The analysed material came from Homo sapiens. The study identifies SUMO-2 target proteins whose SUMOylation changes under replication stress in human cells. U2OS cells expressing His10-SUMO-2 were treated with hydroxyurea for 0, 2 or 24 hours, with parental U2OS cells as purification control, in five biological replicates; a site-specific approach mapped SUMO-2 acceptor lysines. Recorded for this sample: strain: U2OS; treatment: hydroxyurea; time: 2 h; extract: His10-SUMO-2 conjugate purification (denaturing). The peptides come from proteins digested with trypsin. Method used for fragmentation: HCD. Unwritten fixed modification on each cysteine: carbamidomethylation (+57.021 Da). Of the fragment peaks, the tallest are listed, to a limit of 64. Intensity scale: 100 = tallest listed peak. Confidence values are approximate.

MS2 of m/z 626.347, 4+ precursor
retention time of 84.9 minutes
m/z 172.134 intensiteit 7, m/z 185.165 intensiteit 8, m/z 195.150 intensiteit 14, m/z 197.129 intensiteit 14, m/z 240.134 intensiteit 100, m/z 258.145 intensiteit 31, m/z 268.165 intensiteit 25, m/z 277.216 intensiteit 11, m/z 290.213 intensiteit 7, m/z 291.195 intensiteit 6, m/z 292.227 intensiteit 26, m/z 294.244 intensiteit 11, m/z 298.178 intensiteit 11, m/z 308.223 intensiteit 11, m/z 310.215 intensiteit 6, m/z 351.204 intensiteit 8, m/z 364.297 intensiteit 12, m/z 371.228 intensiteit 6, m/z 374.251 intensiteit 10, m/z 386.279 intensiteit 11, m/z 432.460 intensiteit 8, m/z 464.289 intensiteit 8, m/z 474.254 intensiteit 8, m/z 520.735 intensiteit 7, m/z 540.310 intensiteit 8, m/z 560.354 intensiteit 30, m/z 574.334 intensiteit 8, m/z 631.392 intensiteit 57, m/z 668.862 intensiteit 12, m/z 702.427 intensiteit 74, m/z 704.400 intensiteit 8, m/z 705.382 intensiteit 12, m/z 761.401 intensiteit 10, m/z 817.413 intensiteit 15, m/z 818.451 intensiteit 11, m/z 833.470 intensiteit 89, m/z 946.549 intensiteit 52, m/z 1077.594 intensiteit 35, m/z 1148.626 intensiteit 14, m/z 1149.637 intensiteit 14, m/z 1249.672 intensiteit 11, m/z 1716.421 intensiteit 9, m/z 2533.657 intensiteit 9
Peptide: GTVLPVATIQNASTAMLMAASVARK picked at isotope +1 [fairly high, 90%]
Mods: none
Elemental formula: C107H189N31O33S2
Calculated monoisotopic mass: 2500.3505 Da
Source protein: Zinc finger protein 687 (ZNF687, Q8N1G0)
Position in protein: 398-422
Taxon: Homo sapiens
Precursor neutral mass: 2501.359 Da (M+1 peak)
Fragment annotation:
197.129  int(PV)
240.134  b3-H2O+
258.145  b3+
268.165  int(PVA)
310.215  int(VLP)
371.228  b4+
374.251  y3+
560.354  y5+
631.392  y6+
668.862  y13++
702.427  y7+
761.401  y15++
833.470  y8+
946.549  y9+
1077.594  y10+
1148.626  y11+
1149.637  y11+ iso1
1249.672  y12+